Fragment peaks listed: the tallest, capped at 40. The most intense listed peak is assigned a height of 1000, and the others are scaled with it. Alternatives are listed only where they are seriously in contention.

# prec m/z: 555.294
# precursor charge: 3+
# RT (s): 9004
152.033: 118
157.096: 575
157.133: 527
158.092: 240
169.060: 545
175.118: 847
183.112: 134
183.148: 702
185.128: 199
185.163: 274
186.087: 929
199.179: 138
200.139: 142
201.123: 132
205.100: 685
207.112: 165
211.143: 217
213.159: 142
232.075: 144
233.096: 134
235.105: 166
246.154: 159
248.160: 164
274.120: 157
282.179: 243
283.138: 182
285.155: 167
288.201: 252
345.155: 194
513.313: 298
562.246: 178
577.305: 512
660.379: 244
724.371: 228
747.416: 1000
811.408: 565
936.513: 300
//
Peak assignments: 158.092 (a2), 169.060 (b2-NH3), 175.118 (y1), 186.087 (b2), 282.179 (internal-PIA), 283.138 (b3), 288.201 (y2), 345.155 (internal-IAC[+57.0215]), 513.313 (y5-CH4SO), 577.305 (y5), 660.379 (y6-CH4SO), 724.371 (y6), 811.408 (y7)
Ranking:
* ANPIAC[+57.0215]ILSFAM[+15.9949]ALR (prob. 0.99)
PTMs: carbamidomethylation on C6 and oxidation on M12 | Formula: C73H122N20O20S2 | Intensity explained: 44% | Bond coverage: 7 of 14 | Precursor neutral mass: 1662.860 Da | Residues whose order the peaks leave open: A1-N2, I4-L8, A11-A13

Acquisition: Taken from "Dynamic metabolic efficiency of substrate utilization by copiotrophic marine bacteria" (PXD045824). The study covers Alteromonas macleodii and Ruegeria pomeroyi DSS-3. Experimental condition: strain: DSS-3; material: cells; medium: glucose + acetate. The digestion used trypsin. Measured on Orbitrap Fusion.